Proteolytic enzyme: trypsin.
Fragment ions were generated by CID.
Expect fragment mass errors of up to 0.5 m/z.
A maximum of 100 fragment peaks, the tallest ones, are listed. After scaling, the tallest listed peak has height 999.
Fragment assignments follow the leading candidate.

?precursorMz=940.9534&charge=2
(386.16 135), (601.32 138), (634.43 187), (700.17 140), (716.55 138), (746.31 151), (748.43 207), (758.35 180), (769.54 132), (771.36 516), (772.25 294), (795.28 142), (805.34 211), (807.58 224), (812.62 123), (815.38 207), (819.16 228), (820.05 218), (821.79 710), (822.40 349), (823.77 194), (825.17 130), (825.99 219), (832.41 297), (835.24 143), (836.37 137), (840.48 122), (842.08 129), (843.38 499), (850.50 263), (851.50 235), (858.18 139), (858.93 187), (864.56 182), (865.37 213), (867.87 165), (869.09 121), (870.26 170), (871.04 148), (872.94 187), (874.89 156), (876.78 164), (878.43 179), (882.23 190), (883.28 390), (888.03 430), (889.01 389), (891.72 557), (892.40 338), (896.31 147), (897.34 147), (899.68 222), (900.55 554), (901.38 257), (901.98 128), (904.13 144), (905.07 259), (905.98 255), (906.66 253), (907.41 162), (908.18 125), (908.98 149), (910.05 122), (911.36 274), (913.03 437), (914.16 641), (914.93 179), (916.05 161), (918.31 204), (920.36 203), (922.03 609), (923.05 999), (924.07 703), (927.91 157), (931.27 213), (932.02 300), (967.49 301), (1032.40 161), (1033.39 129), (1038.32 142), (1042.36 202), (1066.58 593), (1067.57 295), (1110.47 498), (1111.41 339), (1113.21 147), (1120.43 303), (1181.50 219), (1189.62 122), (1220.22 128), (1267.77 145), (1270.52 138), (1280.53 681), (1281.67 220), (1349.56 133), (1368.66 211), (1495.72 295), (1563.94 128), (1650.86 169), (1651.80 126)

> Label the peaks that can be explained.
386.16: y3 +FGY
601.32: y5 +SQ
815.38: y7 +DV
1110.47: y10 +PVV
805.34: y16(2+)
771.36: b9
967.49: b11 +PV
1066.58: b12 +V
1280.53: b14 +DV
1495.72: b16 +SQ
1349.56: b15-H2O
700.17: y6 or b8
1181.50: y11 or b13
932.02: p-H2O(2+)
772.25: b9+i
1067.57: b12+i
1111.41: y10+i
1281.67: b14+i

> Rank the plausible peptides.
1. AAEAGGDKAPVVDVSQFGY 99%